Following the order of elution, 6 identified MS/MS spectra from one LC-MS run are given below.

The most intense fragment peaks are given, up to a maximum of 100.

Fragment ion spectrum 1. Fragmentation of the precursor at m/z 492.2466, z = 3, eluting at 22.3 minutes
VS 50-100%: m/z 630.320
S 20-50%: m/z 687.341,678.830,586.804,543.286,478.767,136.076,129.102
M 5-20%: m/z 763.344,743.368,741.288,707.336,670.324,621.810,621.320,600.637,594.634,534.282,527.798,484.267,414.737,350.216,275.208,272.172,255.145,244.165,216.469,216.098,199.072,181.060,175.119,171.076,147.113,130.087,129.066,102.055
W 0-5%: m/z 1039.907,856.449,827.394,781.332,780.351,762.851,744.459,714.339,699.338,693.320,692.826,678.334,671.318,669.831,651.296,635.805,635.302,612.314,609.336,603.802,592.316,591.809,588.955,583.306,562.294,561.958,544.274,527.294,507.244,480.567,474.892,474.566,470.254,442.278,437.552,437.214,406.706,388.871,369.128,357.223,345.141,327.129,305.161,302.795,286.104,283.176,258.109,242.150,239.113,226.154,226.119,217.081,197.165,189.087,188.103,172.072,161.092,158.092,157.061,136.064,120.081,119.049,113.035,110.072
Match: TNSSEQERTGLPR - secure, 99%
Assigned peaks: 630.32 (y(11)(2+)), 586.80 (y(10)(2+)), 678.83 (y(12)-NH3(2+)), 687.34 (y(12)(2+)), 543.29 (y(9)(2+)), 478.77 (y(8)(2+)), 216.10 (b(2)), 621.32 (y(11)-H2O(2+)), 199.07 (b(2)-NH3), 175.12 (y(1)), 534.28 (y(9)-H2O(2+)), 255.15 (y(2)-NH3), 621.81 (y(11)-NH3(2+)), 102.06 (Imm-E), 414.74 (y(7)(2+)), 350.22 (y(6)(2+)), 272.17 (y(2)), 678.33 (y(12)-H2O(2+)), 345.14 (int SEQ), 158.09 (y(1)-NH3), 189.09 (int SE-CO), 442.28 (y(4)), 188.10 (a(2)), 327.13 (int SEQ-H2O), 470.25 (y(8)-NH3(2+)), 286.10 (b(3)-NH3), 217.08 (int SE), 258.11 (int EQ)

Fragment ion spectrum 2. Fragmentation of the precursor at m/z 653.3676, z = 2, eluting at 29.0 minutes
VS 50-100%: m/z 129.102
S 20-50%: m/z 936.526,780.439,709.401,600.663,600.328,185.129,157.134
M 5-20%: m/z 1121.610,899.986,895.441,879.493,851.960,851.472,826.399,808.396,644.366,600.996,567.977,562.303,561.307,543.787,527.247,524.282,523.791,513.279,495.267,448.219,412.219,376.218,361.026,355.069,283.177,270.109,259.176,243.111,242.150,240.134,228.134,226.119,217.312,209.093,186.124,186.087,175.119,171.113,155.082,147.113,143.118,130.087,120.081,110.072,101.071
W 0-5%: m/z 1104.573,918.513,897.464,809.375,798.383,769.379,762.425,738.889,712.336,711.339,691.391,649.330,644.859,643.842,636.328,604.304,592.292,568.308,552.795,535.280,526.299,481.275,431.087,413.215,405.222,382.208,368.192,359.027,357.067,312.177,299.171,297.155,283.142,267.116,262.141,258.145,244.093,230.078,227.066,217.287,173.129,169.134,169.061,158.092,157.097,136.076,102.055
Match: QLQKDKQVYR - probable, 85%
Assigned peaks: 936.53 (y(7)), 851.47 (b(7)-H2O), 644.37 (parent-H2O(2+)), 175.12 (y(1)), 242.15 (b(2)), 523.79 (y(8)-H2O(2+)), 101.07 (a(1)), 524.28 (y(8)-NH3(2+)), 481.28 (b(4)-NH3), 136.08 (Imm-Y), 644.86 (parent-NH3(2+)), 918.51 (y(7)-H2O), 158.09 (y(1)-NH3)

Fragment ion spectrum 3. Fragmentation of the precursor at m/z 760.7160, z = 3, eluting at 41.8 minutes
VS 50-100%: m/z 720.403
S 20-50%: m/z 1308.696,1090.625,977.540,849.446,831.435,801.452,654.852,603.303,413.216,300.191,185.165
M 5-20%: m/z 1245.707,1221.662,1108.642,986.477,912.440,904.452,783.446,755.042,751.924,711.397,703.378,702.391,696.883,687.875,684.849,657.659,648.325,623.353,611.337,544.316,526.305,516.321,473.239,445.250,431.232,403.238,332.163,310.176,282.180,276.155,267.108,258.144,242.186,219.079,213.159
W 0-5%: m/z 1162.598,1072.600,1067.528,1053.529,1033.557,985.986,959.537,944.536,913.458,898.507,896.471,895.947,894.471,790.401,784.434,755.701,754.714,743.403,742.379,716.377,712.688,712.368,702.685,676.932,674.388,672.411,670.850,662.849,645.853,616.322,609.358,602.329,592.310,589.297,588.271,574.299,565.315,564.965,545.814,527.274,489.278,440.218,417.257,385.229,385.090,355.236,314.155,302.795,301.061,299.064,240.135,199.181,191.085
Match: RNPRPATYQFHPNLDYYK - probable, 90%
Assigned peaks: 904.45 (b(15)(2+)), 684.85 (b(11)(2+)), 755.04 (parent-NH3(3+)), 912.44 (y(7)), 473.24 (y(3)), 310.18 (y(2)), 985.99 (b(16)(2+)), 790.40 (b(13)(2+)), 1067.53 (b(17)(2+)), 616.32 (b(10)(2+)), 674.39 (b(6)-H2O), 895.95 (b(15)-NH3(2+)), 754.71 (parent-H2O(3+)), 588.27 (y(4))
Probable co-eluting peptide: VLSMLKEPPLHEK, 2+, precursor 760.93. Ions: 213.16 (b(2)), 276.16 (y(2)), 300.19 (b(3)), 413.22 (y(3)), 431.23 (b(4)), 544.32 (b(5)), 623.35 (y(5)), 672.41 (b(6)), 720.40 (y(6)), 801.45 (b(7)), 849.45 (y(7)), 898.51 (b(8)), 977.54 (y(8)), 1090.63 (y(9)), 1108.64 (b(10)), 1221.66 (y(10)), 1245.71 (b(11)), 1308.70 (y(11))

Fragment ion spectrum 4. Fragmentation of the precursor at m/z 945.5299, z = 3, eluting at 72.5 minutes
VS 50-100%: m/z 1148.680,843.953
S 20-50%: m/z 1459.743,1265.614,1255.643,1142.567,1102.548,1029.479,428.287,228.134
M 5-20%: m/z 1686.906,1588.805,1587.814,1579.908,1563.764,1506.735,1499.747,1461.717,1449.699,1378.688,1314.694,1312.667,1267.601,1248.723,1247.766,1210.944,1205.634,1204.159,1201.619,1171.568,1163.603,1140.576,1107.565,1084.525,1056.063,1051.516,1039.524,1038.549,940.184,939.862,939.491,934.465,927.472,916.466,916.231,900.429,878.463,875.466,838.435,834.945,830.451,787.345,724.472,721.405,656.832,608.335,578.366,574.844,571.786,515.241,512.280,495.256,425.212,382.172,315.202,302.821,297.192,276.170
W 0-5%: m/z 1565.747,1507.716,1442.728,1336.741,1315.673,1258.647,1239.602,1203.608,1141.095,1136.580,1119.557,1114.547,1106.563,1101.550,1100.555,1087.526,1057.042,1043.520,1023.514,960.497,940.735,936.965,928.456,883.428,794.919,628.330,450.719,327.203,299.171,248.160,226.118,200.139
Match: RNAAENMLEILGFKVPQAQPAKPALK - probable, 90%
Assigned peaks: 1148.68 (y(11)), 843.95 (b(15)(2+)), 428.29 (y(4)), 1029.48 (b(9)), 1255.64 (b(11)), 1142.57 (b(10)), 1459.74 (b(13)), 724.47 (y(7)), 1247.77 (y(12)), 1312.67 (b(12)), 834.95 (b(15)-H2O(2+)), 425.21 (int PQAQ), 571.79 (b(10)(2+)), 1686.91 (b(15)), 515.24 (b(9)(2+)), 1204.16 (b(22)(2+)), 939.86 (parent-NH3(3+)), 574.84 (y(11)(2+)), 900.43 (b(8)), 297.19 (int PAK), 1056.06 (b(19)(2+)), 787.35 (b(7)), 1579.91 (y(15)), 578.37 (int PAKPAL), 276.17 (int FK), 656.83 (b(12)(2+)), 1588.81 (b(14) M+1), 1587.81 (b(14)), 628.33 (b(11)(2+)), 450.72 (b(8)(2+)), 1442.73 (b(13)-NH3), 200.14 (int AK), 226.12 (int PQ)

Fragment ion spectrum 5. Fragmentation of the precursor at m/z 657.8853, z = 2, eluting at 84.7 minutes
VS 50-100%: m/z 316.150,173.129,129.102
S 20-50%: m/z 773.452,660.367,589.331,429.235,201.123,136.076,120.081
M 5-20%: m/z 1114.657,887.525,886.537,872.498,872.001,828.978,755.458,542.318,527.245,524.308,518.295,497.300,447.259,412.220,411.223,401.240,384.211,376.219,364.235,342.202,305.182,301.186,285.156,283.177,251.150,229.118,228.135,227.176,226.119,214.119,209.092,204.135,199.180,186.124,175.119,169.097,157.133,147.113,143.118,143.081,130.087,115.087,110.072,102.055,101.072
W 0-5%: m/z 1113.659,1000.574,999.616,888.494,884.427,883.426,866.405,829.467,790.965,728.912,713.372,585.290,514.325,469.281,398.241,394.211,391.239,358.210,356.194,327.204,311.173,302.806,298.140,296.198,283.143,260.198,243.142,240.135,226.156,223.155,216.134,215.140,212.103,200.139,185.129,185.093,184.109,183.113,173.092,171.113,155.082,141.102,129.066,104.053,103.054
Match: SLDLLLAAAAATGK - secure, 99%
Assigned peaks: 129.10 (y(1)-H2O), 316.15 (b(3)), 173.13 (a(2)), 773.45 (y(9)), 660.37 (y(8)), 201.12 (b(2)), 589.33 (y(7)), 429.24 (b(4)), 886.54 (y(10)), 305.18 (y(3)), 214.12 (int AAA), 143.08 (int AA), 199.18 (int LL-CO), 411.22 (b(4)-H2O), 447.26 (y(5)), 1114.66 (y(12)), 518.30 (y(6)), 376.22 (y(4)), 342.20 (int LDL), 186.12 (y(2)-H2O), 229.12 (int LD), 542.32 (b(5)), 401.24 (a(4)), 147.11 (y(1)), 524.31 (b(5)-H2O), 204.14 (y(2)), 227.18 (int LL), 115.09 (int AA-CO), 130.09 (y(1)-NH3), 285.16 (int AAAA), 157.13 (int LA-CO), 155.08 (int AT-H2O), 514.33 (a(5)), 183.11 (b(2)-H2O), 185.13 (int LA), 999.62 (y(11)), 173.09 (int AT), 327.20 (int LAAA), 298.14 (b(3)-H2O), 358.21 (y(4)-H2O)

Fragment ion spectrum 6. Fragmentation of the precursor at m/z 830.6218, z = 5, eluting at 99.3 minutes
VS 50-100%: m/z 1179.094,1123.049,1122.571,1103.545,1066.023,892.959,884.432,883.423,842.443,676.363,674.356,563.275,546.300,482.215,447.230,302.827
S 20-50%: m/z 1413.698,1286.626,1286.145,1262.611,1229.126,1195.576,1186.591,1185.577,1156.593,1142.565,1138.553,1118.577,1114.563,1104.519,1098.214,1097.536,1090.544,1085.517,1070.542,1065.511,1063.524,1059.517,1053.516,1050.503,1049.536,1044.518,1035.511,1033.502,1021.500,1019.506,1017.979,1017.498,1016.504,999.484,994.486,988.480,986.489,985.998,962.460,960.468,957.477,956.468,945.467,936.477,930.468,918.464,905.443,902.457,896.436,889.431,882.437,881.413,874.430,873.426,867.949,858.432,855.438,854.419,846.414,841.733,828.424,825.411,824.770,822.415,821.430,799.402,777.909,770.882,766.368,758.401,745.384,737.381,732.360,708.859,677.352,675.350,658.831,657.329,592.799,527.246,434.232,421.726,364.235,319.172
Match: HSAWPPTLLQMVHTLASNGANSIWEHSLLDPAQVQSGR - probable, 90%
Assigned peaks: 674.36 (y(6)), 546.30 (y(5)), 884.43 (y(25)(3+)), 482.22 (b(4)), 842.44 (y(8)), 447.23 (y(4)), 957.48 (y(9)), 745.38 (y(7)), 918.46 (y(16)(2+)), 1021.50 (b(19)(2+)), 421.73 (y(8)(2+)), 825.41 (y(8)-NH3), 1070.54 (y(10)), 1262.61 (b(11)), 960.47 (b(26)(3+)), 657.33 (y(6)-NH3), 1114.56 (b(10)-NH3), 1053.52 (y(10)-NH3), 1049.54 (y(29)(3+)), 319.17 (y(3))

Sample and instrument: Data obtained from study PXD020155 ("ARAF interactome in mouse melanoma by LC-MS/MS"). The sample was sourced from Mus musculus. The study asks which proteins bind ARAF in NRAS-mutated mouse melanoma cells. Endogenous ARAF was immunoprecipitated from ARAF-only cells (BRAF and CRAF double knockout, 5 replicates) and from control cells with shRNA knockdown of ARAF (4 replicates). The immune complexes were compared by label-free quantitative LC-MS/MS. Enzyme used for proteolysis: trypsin. MS/MS on Q Exactive HF-X, fragmentation by HCD.